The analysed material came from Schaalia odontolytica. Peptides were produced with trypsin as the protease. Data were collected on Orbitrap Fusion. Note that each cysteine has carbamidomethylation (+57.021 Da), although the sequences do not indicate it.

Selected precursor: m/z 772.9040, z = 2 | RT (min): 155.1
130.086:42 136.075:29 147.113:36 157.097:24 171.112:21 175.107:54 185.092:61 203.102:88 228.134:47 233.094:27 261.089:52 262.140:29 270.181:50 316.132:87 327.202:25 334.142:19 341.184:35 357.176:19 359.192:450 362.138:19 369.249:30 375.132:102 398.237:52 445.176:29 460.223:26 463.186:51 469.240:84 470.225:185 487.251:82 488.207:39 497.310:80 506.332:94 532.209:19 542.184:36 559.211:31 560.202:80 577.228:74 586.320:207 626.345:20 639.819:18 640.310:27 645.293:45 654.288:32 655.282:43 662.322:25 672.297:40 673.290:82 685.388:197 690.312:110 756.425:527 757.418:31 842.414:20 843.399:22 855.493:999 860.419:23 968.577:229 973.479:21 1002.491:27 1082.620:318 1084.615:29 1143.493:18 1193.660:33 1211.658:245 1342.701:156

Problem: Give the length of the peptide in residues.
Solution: The peptide has 14 residues.

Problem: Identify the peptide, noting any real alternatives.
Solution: TTMENIVAVVQPDK - 99%

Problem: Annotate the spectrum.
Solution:
* 130.086 = y1-NH3
* 147.113 = y1
* 171.112 = internal-VA
* 175.107 = a2
* 185.092 = b2-H2O
* 203.102 = b2
* 228.134 = internal-NI
* 233.094 = internal-TM
* 261.089 = internal-ME
* 262.140 = y2
* 270.181 = internal-VAV
* 316.132 = b3-H2O
* 327.202 = internal-NIV
* 334.142 = b3
* 341.184 = y3-H2O
* 357.176 = internal-ENI
* 359.192 = y3
* 362.138 = internal-TME
* 369.249 = internal-VAVV
* 375.132 = internal-MEN
* 398.237 = internal-NIVA
* 445.176 = b4-H2O
* 463.186 = b4
* 469.240 = y4-H2O
* 470.225 = y4-NH3
* 487.251 = y4
* 560.202 = b5-NH3
* 577.228 = b5
* 586.320 = y5
* 672.297 = b6-H2O
* 673.290 = b6-NH3
* 685.388 = y6
* 690.312 = b6
* 756.425 = y7
* 842.414 = b8-H2O
* 843.399 = b8-NH3
* 855.493 = y8
* 860.419 = b8
* 968.577 = y9
* 1082.620 = y10
* 1193.660 = y11-H2O
* 1211.658 = y11
* 1342.701 = y12

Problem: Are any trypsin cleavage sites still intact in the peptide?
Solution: No missed sites.

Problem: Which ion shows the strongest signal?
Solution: Ion: y8. m/z: 855.493. Corresponds to the last 8 residues (VAVVQPDK), charge 1+.